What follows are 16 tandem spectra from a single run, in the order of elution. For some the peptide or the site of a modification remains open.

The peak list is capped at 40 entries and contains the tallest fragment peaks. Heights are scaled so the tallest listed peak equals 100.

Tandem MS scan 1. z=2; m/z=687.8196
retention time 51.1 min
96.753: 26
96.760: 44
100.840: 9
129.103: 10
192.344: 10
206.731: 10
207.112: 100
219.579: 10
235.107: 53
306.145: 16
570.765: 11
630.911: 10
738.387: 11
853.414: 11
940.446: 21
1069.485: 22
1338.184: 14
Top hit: SFAESDASNKYR (fairly confident, 90%)
PTMs: none | Theoretical neutral mass: 1373.6212 Da | Error: +2.5 ppm
Fragment annotation: a2 at 207.11; b2 at 235.11; b3 at 306.15; y10(2+) at 570.77; y6 at 738.39; y7 at 853.41; y8 at 940.45; y9 at 1069.49

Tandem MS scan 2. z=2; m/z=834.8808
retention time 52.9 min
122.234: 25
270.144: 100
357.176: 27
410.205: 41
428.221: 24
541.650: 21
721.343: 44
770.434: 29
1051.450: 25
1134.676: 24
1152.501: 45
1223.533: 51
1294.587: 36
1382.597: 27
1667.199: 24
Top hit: SSLSAATSNESTQEEK (fairly confident, 90%)
PTMs: none | Theoretical neutral mass: 1667.7486 Da | Error: -0.9 ppm
Fragment annotation: b3-18 at 270.14; b4-18 at 357.18; b5-18 at 428.22; y6 at 721.34; y9 at 1051.45; y10 at 1152.50; y11 at 1223.53; y12 at 1294.59

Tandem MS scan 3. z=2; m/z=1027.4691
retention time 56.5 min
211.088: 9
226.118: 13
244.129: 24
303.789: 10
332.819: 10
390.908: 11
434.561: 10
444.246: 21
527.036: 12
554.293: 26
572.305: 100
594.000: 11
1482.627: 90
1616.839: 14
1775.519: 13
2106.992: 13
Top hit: VTDKQPEFAGSDTSSDQNK (tentative, 60%)
Fragment annotation: QP internal at 226.12; y2-17 at 244.13; b4 at 444.25; b5-18 at 554.29; b5 at 572.31; y14 at 1482.63

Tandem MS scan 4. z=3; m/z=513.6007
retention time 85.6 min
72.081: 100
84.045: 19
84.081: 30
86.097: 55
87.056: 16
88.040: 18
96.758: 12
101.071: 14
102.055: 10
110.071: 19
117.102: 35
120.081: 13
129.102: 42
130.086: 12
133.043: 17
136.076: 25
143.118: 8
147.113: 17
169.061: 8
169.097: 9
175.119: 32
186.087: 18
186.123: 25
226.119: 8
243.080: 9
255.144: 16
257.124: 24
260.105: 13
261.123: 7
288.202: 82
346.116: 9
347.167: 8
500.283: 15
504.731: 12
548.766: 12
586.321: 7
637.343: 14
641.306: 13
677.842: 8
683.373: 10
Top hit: KLEQENNPYYIK (fairly confident, 90%)
PTMs: none | Theoretical neutral mass: 1537.7777 Da | Error: +1.7 ppm
Fragment annotation: imm E-18 at 84.05; imm K-17 at 84.08; imm L/I at 86.10; imm N at 87.06; imm Q at 101.07; imm E at 102.06; y1-18 at 129.10; y1-17 at 130.09; imm Y at 136.08; y1 at 147.11; y4 at 586.32; y5 at 683.37

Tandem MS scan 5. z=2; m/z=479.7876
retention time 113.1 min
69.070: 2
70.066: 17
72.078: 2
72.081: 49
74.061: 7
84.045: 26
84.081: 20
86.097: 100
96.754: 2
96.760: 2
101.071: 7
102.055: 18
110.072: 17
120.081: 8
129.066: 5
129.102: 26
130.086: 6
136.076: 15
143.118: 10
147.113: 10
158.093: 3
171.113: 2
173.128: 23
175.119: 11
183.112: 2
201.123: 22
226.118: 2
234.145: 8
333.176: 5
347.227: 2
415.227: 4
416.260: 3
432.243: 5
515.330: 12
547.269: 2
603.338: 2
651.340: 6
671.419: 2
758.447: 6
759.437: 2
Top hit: LSSGVVQLR (fairly confident, 95%)
PTMs: none | Theoretical neutral mass: 957.5607 Da | Error: -0.1 ppm
Fragment annotation: imm V at 72.08; imm Q-17 at 84.05; imm L/I at 86.10; imm Q at 101.07; y1-17 at 158.09; a2 at 173.13; y1 at 175.12; b2-18 at 183.11; b2 at 201.12; y3 at 416.26; y4 at 515.33; y6 at 671.42; y7 at 758.45

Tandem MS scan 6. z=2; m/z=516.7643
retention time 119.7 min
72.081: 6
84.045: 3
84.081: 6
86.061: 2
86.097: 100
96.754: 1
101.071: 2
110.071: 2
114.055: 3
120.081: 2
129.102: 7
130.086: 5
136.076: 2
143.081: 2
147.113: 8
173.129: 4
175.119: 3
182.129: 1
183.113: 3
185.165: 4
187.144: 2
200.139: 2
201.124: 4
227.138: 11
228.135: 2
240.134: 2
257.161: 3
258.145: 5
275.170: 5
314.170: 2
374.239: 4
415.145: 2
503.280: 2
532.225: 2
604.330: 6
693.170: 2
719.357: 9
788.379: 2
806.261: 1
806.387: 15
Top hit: [Acetyl]-ALSDTEVQK (confident, 99%)
PTMs: acetylation on the N-terminus | Theoretical neutral mass: 1031.5135 Da | Error: +0.5 ppm
Fragment annotation: imm V at 72.08; imm E-18 at 84.05; imm K-17 at 84.08; a1 at 86.06; imm L/I at 86.10; imm Q at 101.07; b1 at 114.06; y1-18 at 129.10; y1-17 at 130.09; y1 at 147.11; LS-28 internal at 173.13; LS-18 internal at 183.11; VQ-28 internal at 200.14; LS internal at 201.12; b2 at 227.14; VQ internal at 228.14; y2-18 at 257.16; y2-17 at 258.15; y2 at 275.17; b3 at 314.17; y3 at 374.24; y4 at 503.28; y5 at 604.33; y6 at 719.36; y7-18 at 788.38; y7 at 806.39

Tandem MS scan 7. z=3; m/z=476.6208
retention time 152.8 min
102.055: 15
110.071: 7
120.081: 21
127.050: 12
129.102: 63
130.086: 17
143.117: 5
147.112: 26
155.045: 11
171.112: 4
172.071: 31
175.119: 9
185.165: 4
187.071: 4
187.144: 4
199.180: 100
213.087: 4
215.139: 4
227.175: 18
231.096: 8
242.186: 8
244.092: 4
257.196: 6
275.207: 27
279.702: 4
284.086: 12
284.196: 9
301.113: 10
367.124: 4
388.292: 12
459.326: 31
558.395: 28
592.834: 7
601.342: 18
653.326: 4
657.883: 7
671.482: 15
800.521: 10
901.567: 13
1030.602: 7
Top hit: LLGNETEIVAIKK (confident, 99%)
PTMs: none | Theoretical neutral mass: 1426.8395 Da | Error: +0.7 ppm
Fragment annotation: imm E at 102.06; y1-18 at 129.10; y1-17 at 130.09; LG-28 internal at 143.12; y1 at 147.11; LG internal at 171.11; GN internal at 172.07; a2 at 199.18; ET-18 internal at 213.09; b2 at 227.18; ET internal at 231.10; IK internal at 242.19; NE internal at 244.09; y2-18 at 257.20; y2 at 275.21; y5(2+) at 279.70; b3 at 284.20; GNE internal at 301.11; y3 at 388.29; y4 at 459.33; y5 at 558.40; y11-17(2+) at 592.83; y11(2+) at 601.34; y12(2+) at 657.88; y6 at 671.48; y7 at 800.52; y8 at 901.57; y9 at 1030.60

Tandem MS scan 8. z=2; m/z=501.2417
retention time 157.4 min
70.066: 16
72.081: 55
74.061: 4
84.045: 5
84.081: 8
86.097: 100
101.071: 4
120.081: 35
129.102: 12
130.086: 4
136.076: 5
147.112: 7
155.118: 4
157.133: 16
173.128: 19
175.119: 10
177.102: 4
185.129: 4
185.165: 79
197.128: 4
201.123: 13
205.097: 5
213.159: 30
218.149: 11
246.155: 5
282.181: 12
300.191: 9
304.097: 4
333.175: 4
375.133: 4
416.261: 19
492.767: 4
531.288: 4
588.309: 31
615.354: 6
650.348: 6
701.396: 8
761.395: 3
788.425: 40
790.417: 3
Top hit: FGM[Oxidation]GFLDAK (confident, 99%)
PTMs: oxidation on M3 | Theoretical neutral mass: 1000.4688 Da | Error: +0.0 ppm
Fragment annotation: imm K-17 at 84.08; imm L/I at 86.10; imm F at 120.08; y1-18 at 129.10; y1-17 at 130.09; y1 at 147.11; a2 at 177.10; y2-17 at 201.12; b2 at 205.10; y2 at 218.15; y3 at 333.18; y6 at 650.35
Probable second peptide in the scan: VLSIGDGIAR (2+, m/z 500.79): y1 at 175.12; b2 at 213.16; y2 at 246.16; b3 at 300.19; y4 at 416.26; y5 at 531.29; y6 at 588.31; y7 at 701.40; y8 at 788.43

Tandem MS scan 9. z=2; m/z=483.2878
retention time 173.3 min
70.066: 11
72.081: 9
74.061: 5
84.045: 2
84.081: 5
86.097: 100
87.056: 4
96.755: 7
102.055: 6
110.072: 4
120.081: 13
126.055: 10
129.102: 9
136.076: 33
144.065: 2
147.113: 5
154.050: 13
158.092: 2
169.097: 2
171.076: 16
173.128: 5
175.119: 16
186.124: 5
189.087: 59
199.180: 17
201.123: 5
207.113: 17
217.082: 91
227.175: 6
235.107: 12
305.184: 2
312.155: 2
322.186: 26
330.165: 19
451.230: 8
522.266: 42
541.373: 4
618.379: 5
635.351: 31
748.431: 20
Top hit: YAISIITGK (confident, 98%)
PTMs: none | Theoretical neutral mass: 964.5593 Da | Error: +1.8 ppm
Fragment annotation: imm T at 74.06; imm K-17 at 84.08; imm L/I at 86.10; y1-18 at 129.10; imm Y at 136.08; y1 at 147.11; y2-18 at 186.12; y4-17(2+) at 201.12; a2 at 207.11; b2 at 235.11; y3 at 305.18; y6 at 618.38
Probable second peptide in the scan: SELLAEFR (2+, m/z 482.76): y1 at 175.12; b2 at 217.08; y2 at 322.19; b3 at 330.17; y3 at 451.23; y4 at 522.27; y5 at 635.35; y6 at 748.43

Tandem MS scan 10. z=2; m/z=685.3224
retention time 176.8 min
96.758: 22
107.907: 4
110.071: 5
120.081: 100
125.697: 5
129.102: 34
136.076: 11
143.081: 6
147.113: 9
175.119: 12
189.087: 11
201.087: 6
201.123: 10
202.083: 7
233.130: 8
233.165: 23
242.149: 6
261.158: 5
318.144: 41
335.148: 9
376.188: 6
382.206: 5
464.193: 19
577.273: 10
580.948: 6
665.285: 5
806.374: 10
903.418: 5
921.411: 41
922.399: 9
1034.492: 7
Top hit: STFLDTQLEC[Carbamidomethyl]R (confident, 99%)
PTMs: carbamidomethylation on C10 | Theoretical neutral mass: 1368.6344 Da | Error: -3.0 ppm
Fragment annotation: imm F at 120.08; y1 at 175.12; b2 at 189.09; FL-28 internal at 233.17; QL internal at 242.15; FL internal at 261.16; b3-18 at 318.14; y2 at 335.15; FLD internal at 376.19; y3 at 464.19; y4 at 577.27; y6 at 806.37; y7 at 921.41; y8 at 1034.49

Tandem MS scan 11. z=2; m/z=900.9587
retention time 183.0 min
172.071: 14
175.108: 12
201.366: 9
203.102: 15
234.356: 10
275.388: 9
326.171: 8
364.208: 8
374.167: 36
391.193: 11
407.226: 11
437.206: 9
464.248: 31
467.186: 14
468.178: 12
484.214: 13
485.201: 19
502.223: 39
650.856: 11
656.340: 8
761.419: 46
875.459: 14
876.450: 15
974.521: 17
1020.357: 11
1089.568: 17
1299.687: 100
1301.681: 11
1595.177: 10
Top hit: TTGNQPIDVNPSLGPYK (confident, 99%)
PTMs: none | Theoretical neutral mass: 1799.9054 Da | Error: -1.4 ppm
Fragment annotation: GN internal at 172.07; a2 at 175.11; b2 at 203.10; PID internal at 326.17; b4 at 374.17; y3 at 407.23; y4 at 464.25; b5-18 at 484.21; b5-17 at 485.20; b5 at 502.22; y7 at 761.42; y8 at 875.46; y9 at 974.52; y12 at 1299.69

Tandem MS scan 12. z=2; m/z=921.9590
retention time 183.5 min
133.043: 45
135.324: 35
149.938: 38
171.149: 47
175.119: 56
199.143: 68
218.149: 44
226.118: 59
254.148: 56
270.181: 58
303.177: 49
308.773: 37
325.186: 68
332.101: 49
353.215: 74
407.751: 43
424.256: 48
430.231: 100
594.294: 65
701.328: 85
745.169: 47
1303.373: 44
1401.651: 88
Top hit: VVATAPGC[Carbamidomethyl]GVIEC[Carbamidomethyl]VPDAK (fairly confident, 90%)
PTMs: carbamidomethylation on C8 and carbamidomethylation on C13 | Theoretical neutral mass: 1841.9016 Da | Error: +1.0 ppm
Fragment annotation: imm C(cam) at 133.04; a2 at 171.15; b2 at 199.14; y2 at 218.15; APG internal at 226.12; b3 at 270.18; b4-18 at 353.22; b5-18 at 424.26; y4 at 430.23; y13(2+) at 701.33; y13 at 1401.65

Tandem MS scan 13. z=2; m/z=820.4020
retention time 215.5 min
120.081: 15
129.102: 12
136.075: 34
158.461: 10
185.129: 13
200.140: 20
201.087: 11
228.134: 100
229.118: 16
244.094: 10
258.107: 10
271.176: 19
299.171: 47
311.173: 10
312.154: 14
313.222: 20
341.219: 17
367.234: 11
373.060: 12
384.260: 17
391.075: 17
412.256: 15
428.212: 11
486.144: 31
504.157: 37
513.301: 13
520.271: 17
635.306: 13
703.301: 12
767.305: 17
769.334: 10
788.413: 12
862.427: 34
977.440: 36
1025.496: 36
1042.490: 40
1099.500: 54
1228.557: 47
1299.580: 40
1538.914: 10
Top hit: GGILAEGPFYDASTNK (fairly confident, 90%)
PTMs: none | Theoretical neutral mass: 1638.7890 Da | Error: +0.3 ppm
Fragment annotation: imm F at 120.08; y1-18 at 129.10; imm Y at 136.08; LA internal at 185.13; a3 at 200.14; AE internal at 201.09; b3 at 228.13; AEG internal at 258.11; a4 at 313.22; b4 at 341.22; a5 at 384.26; b5 at 412.26; y5 at 520.27; y6 at 635.31; y9 at 1042.49; y10 at 1099.50; y11 at 1228.56; y12 at 1299.58

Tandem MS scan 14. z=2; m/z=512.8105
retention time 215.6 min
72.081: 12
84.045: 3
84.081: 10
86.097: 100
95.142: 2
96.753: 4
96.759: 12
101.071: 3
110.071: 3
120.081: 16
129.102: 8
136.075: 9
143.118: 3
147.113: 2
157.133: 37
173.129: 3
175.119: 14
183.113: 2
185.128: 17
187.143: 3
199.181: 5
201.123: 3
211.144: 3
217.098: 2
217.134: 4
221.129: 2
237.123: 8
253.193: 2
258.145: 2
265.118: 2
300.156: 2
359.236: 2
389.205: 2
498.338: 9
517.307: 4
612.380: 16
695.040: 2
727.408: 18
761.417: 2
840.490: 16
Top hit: ALIDNPLIR (confident, 99%)
PTMs: none | Theoretical neutral mass: 1023.6077 Da | Error: -1.2 ppm
Fragment annotation: imm L/I at 86.10; a2 at 157.13; y1 at 175.12; b2 at 185.13; PL internal at 211.14; y4 at 498.34; y5 at 612.38; y6 at 727.41; y7 at 840.49

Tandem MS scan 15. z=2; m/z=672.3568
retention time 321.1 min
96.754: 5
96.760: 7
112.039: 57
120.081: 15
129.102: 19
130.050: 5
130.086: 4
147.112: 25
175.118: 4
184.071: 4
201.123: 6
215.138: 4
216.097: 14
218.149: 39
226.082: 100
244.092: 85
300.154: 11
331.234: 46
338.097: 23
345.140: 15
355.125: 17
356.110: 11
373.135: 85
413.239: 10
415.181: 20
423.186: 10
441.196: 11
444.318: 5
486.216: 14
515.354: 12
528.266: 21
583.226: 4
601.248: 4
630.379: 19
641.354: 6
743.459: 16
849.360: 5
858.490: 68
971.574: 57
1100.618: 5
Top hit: [Acetyl]-SNELDIDAIIAK (confident, 99%)
PTMs: acetylation on the N-terminus | Theoretical neutral mass: 1342.6980 Da | Error: +0.8 ppm
Fragment annotation: y1-18 at 129.10; b1 at 130.05; y1-17 at 130.09; y1 at 147.11; y2-17 at 201.12; a2 at 216.10; y2 at 218.15; b2-18 at 226.08; b2 at 244.09; IDA internal at 300.15; y3 at 331.23; a3 at 345.14; b3-18 at 355.13; b3-17 at 356.11; b3 at 373.14; IDAI internal at 413.24; DIDA internal at 415.18; y4 at 444.32; b4 at 486.22; y5 at 515.35; b5 at 601.25; y6 at 630.38; y7 at 743.46; y8 at 858.49; y9 at 971.57; y10 at 1100.62

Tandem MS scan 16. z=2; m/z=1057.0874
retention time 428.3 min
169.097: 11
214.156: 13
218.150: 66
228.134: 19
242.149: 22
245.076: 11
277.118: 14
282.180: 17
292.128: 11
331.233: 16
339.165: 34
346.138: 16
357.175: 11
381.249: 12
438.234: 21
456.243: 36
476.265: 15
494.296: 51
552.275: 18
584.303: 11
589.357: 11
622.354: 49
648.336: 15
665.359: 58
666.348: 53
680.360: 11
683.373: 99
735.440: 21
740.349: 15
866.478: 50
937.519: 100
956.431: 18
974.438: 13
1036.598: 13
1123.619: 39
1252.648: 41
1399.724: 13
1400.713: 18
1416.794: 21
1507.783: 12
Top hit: QILDNLTEIEELLLSLEK (fairly confident, 90%)
PTMs: none | Theoretical neutral mass: 2112.1566 Da | Error: +1.7 ppm
Fragment annotation: a2 at 214.16; b2 at 242.15; y4 at 476.27; b5 at 584.30; y5 at 589.36; b6-17 at 680.36; y12 at 1416.79; b13-17 at 1507.78
Probable second peptide in the scan: INPTGTVPALVDDEFSLFESVAMIQYLAK (3+, m/z 1056.88): y2 at 218.15; b2 at 228.13; y3 at 331.23; y4 at 494.30; y5 at 622.35; b7 at 683.37; y6 at 735.44; y7 at 866.48; y8 at 937.52; y10 at 1123.62; y12 at 1399.72

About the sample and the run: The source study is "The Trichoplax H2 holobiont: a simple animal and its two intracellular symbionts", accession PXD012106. This sample is of Trichoplax sp. H2 origin. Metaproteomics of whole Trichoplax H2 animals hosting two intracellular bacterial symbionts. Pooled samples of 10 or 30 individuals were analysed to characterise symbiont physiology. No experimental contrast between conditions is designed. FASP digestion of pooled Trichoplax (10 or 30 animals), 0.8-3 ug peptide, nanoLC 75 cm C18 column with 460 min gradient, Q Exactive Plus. The sample: material: whole animals. Proteolysis: trypsin. Spectra were acquired by HCD fragmentation.